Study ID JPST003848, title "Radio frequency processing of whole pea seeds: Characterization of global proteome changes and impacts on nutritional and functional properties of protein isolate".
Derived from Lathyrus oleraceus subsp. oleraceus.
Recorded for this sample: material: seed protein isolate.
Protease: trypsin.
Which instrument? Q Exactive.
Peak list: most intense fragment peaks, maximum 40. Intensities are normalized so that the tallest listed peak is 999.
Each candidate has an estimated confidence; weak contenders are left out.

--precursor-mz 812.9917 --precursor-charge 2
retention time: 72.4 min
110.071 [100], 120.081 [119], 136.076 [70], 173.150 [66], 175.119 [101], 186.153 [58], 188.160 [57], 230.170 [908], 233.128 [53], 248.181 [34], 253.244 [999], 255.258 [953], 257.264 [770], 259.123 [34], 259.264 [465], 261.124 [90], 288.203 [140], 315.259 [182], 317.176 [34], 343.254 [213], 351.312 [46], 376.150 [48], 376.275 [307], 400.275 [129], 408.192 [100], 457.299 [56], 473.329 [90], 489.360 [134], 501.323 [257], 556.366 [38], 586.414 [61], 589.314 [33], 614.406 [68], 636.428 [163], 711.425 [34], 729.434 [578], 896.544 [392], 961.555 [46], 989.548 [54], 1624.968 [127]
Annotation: {"120.081": "F immonium", "136.076": "Y immonium", "230.170": "tag ion", "315.259": "a1", "343.254": "b1", "376.150": "internal DPY", "376.275": "y1", "400.275": "b2", "408.192": "internal PYF", "473.329": "a3", "489.360": "y2", "501.323": "b3", "586.414": "a4", "614.406": "b4", "636.428": "y3", "711.425": "b5-H2O", "729.434": "b5", "896.544": "y5", "961.555": "a7", "989.548": "b7", "1624.968": "prec"}
Interpretation: (+229.16)-LGTIDPYFIK(+229.16)
Match confidence: 99%
Mods: a TMT 6/10/11-plex tag on the N-terminus and a TMT 6/10/11-plex tag on K10
Formula: C73[13C]8H127N13[15N]2O19
Calculated mass: 1623.9642 Da
Precursor error: +2.9 ppm
Intensity explained: 50%
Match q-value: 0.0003
Taxon: Pisum sativum
Measured neutral mass: 1623.969 Da